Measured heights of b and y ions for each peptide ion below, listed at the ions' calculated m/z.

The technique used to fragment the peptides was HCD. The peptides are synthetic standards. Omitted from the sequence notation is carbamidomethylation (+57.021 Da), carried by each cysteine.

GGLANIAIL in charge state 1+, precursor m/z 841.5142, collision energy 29
132.102 | 15 "y1"
245.186 | 15 "y2"
299.171 | 32 "b4"
413.214 | 26 "b5"
526.298 | 100 "b6"
597.336 | 78 "b7"
710.420 | 49 "b8"

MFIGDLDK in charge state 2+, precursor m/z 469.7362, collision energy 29
147.113 | 14 "y1"
262.140 | 15 "y2"
279.116 | 33 "b2"
375.224 | 18 "y3"
490.251 | 7 "y4"
547.272 | 54 "y5"
660.356 | 100 "y6"
792.360 | 2 "b7"
807.425 | 50 "y7"

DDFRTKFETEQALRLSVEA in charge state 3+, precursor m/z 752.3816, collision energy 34
219.098 | 17 "y2"
231.061 | 17 "b2"
455.725 | 37 "b7^2"
520.246 | 43 "b8^2"
534.231 | 23 "b4"
570.770 | 23 "b9^2"
635.278 | 43 "b5"
674.383 | 40 "y6"
763.373 | 57 "b6"
787.467 | 71 "y7"
858.504 | 89 "y8"
869.431 | 31 "b14^2"
910.442 | 46 "b7"
969.489 | 100 "b16^2"
986.563 | 80 "y9"
1019.024 | 49 "b17^2"
1039.484 | 29 "b8"
1083.545 | 29 "b18^2"
1115.605 | 31 "y10"
1216.653 | 17 "y11"

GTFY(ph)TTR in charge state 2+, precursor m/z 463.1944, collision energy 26
159.076 | 16 "b2"
175.119 | 6 "y1"
276.167 | 7 "y2"
377.214 | 25 "y3"
384.160 | 100 "y5^2"
434.684 | 13 "y6^2"
620.244 | 79 "y4"
767.312 | 82 "y5"

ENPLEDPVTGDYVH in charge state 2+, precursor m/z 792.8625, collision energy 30
156.077 | 39 "y1"
244.093 | 37 "b2"
255.145 | 9 "y2"
341.146 | 13 "b3"
418.208 | 12 "y3"
444.217 | 4 "y8^2"
454.230 | 10 "b4"
501.730 | 1 "y9^2"
533.235 | 5 "y4"
566.251 | 6 "y10^2"
583.272 | 5 "b5"
590.257 | 17 "y5"
671.320 | 74 "y12^2"
691.305 | 27 "y6"
698.299 | 2 "b6"
790.373 | 7 "y7"
887.426 | 100 "y8"
1002.453 | 37 "y9"
1131.495 | 31 "y10"
1244.579 | 8 "y11"
1341.632 | 12 "y12"

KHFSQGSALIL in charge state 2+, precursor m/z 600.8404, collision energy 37
132.102 | 18 "y1"
245.186 | 26 "y2"
266.161 | 9 "b2"
386.690 | 9 "b7^2"
422.209 | 22 "b8^2"
478.751 | 9 "b9^2"
500.262 | 4 "b4"
628.320 | 9 "b5"
685.342 | 5 "b6"
772.374 | 13 "b7"
843.411 | 100 "b8"
956.495 | 91 "b9"
1069.579 | 9 "b10"

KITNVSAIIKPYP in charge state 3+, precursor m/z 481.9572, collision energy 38
116.071 | 100 "y1"
242.186 | 35 "b2"
279.134 | 20 "y2"
309.186 | 1 "y5^2"
322.192 | 3 "b6^2"
343.234 | 6 "b3"
376.187 | 70 "y3"
457.277 | 45 "b4"
504.282 | 33 "y4"
556.345 | 33 "b5"
617.366 | 18 "y5"
643.377 | 8 "b6"
714.414 | 22 "b7"
730.450 | 3 "y6"
801.487 | 5 "y7"
827.499 | 7 "b8"
940.583 | 3 "b9"

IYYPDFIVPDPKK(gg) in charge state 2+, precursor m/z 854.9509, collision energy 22
261.156 | 5 "y1"
277.155 | 64 "b2"
440.218 | 34 "b3"
486.303 | 76 "y3"
601.330 | 3 "y4"
635.346 | 70 "y10^2"
698.383 | 86 "y5"
716.877 | 100 "y11^2"
797.452 | 47 "y6"
799.366 | 19 "b6"
910.536 | 20 "y7"
912.450 | 21 "b7"
1011.519 | 40 "b8"
1057.604 | 8 "y8"
1172.631 | 6 "y9"
1223.598 | 23 "b10"
1269.684 | 93 "y10"
1432.747 | 10 "y11"

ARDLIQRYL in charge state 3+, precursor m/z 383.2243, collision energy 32
132.102 | 2 "y1"
172.090 | 2 "b3^2"
228.146 | 5 "b2"
295.165 | 6 "y2"
343.172 | 100 "b3"
427.254 | 8 "b7^2"
451.266 | 15 "y3"
456.257 | 82 "b4"
569.341 | 7 "b5"
579.325 | 81 "y4"
692.409 | 4 "y5"

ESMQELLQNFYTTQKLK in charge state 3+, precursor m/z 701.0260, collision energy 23
147.113 | 2 "y1"
217.082 | 6 "b2"
359.727 | 2 "y6^2"
441.258 | 2 "y7^2"
476.181 | 2 "b4"
514.792 | 2 "y8^2"
571.814 | 11 "y9^2"
605.224 | 3 "b5"
635.843 | 39 "y10^2"
692.385 | 71 "y11^2"
718.308 | 2 "b6"
718.446 | 3 "y6"
748.927 | 76 "y12^2"
813.448 | 100 "y13^2"
831.392 | 2 "b7"
877.478 | 52 "y14^2"
881.509 | 5 "y7"
942.998 | 21 "y15^2"
986.514 | 5 "y16^2"
1142.620 | 2 "y9"

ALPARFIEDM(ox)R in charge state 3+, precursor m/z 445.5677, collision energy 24
185.128 | 9 "b2"
322.154 | 10 "y2"
437.181 | 1 "y3"
527.261 | 7 "y8^2"
566.224 | 2 "y4"
575.787 | 100 "y9^2"